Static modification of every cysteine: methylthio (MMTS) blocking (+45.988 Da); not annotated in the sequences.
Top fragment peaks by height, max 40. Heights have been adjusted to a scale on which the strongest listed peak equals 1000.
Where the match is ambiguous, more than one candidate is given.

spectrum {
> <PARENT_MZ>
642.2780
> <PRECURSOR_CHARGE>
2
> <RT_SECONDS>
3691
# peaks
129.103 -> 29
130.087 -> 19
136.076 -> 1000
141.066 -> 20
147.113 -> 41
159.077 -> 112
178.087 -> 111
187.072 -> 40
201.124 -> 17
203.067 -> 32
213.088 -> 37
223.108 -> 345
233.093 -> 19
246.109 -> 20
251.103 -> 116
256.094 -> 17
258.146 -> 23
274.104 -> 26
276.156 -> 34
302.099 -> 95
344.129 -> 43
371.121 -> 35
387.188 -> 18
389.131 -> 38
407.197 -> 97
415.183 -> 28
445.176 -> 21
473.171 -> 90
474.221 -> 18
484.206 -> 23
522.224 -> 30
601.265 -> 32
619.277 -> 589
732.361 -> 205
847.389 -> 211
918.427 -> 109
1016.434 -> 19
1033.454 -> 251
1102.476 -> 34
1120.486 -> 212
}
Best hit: YSN[Deamidated]ADLPDMEK (prob. 99%)
Modified residues: deamidation on N3; Molecular formula: C54H82N12O22S; Explained intensity: 93%; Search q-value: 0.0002; Taxon: Arabidopsis thaliana; Order taken from the database: none
Fragment annotation: y(1)-H2O (129.103); y(1)-NH3 (130.087); immonium Y (136.076); y(1) (147.113); int. N[Deamidated]A-CO (159.077); int. N[Deamidated]A (187.072); int. SN[Deamidated] (203.067); int. PD (213.088); a(2) (223.108); b(2)-H2O (233.093); b(2) (251.103); int. SN[Deamidated]A-H2O (256.094); y(2)-H2O (258.146); int. SN[Deamidated]A (274.104); y(2) (276.156); int. N[Deamidated]AD (302.099); int. PDM (344.129); int. SN[Deamidated]AD (389.131); y(3) (407.197); int. N[Deamidated]ADL (415.183); int. PDME (473.171); y(4) (522.224); y(5)-H2O (601.265); y(5) (619.277); y(6) (732.361); y(7) (847.389); y(8) (918.427); y(9)-NH3 (1016.434); y(9) (1033.454); y(10)-H2O (1102.476); y(10) (1120.486)

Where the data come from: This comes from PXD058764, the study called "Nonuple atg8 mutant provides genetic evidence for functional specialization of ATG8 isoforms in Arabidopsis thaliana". The sample was taken from Arabidopsis thaliana. Sample details: strain: Col-0; material: seedlings, 7-day-old; extract: streptavidin pull-down of biotinylated proteins, on-bead trypsin digest. Digestion was done with trypsin. Which instrument and fragmentation? Orbitrap Exploris 480 and HCD.